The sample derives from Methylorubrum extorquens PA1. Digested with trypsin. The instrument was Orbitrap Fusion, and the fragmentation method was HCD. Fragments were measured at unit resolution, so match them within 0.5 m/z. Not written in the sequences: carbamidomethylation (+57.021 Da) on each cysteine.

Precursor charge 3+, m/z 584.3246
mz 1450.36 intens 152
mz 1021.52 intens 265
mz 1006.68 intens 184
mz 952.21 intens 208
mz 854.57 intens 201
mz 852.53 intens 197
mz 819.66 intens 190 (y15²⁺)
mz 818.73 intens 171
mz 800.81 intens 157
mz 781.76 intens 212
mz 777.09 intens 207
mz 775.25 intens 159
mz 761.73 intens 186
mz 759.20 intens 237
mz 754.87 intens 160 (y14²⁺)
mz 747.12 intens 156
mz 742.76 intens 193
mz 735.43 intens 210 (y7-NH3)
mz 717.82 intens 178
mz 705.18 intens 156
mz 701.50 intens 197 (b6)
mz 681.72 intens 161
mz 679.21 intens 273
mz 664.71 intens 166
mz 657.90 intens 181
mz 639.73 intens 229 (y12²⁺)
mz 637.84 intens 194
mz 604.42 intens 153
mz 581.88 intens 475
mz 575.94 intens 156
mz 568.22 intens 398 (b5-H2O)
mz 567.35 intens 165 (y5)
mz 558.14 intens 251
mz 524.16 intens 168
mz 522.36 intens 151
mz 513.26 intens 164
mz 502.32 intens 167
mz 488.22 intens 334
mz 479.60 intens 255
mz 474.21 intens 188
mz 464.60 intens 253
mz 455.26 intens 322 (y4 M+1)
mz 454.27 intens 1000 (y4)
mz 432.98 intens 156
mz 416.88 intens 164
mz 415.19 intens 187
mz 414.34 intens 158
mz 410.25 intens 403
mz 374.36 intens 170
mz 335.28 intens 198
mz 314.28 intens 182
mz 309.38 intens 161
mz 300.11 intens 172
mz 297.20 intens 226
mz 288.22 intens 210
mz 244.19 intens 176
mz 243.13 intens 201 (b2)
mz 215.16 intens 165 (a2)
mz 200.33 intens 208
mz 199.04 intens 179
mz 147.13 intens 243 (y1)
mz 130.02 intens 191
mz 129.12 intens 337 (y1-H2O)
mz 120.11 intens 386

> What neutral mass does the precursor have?
The calculation (m/z − 1.00728) × 3 returns 1749.952 Da.

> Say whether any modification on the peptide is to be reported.
Nope.

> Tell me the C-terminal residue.
K (lysine).

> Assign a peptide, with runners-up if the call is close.
LETEIDALNANIPPLK
Assignment confidence: 0.99
Not ruled out: n/a

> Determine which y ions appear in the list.
y1, y4, y5, y12, y14 and y15.

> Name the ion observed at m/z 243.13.
At m/z 243.13: b2, corresponding to the first 2 residues (LE), charge 1+.